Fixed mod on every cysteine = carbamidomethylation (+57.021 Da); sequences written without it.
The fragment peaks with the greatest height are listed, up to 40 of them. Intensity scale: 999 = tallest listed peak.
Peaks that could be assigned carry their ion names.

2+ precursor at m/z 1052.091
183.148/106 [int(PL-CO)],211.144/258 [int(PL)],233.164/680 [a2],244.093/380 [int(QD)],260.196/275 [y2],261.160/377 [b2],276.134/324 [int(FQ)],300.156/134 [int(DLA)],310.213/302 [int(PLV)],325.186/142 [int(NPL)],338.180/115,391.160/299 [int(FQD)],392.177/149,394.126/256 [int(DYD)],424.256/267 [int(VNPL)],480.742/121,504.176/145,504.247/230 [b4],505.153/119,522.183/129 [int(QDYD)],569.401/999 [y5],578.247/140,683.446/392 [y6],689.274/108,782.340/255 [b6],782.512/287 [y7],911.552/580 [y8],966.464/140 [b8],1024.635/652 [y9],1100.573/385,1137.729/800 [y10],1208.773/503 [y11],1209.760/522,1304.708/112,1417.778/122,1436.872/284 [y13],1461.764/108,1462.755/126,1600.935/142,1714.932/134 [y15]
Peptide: LFQDYDLALLEVNPLVIK - confident
Modifications: none
Formula: C100H159N21O28
Calculated mass: 2102.1663 Da
Intensity explained: 79%
Bonds covered: 13 of 17
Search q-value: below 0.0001
Observed mass: 2102.167 Da

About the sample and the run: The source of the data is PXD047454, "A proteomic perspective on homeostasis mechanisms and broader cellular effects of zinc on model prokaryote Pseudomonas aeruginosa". Taxon: Pseudomonas aeruginosa PAO1. Conditions of this sample: material: cells; medium: M9 minimal medium; time: 16 h (mid-log phase). For digestion, trypsin was used. For these measurements the instrument was Q Exactive.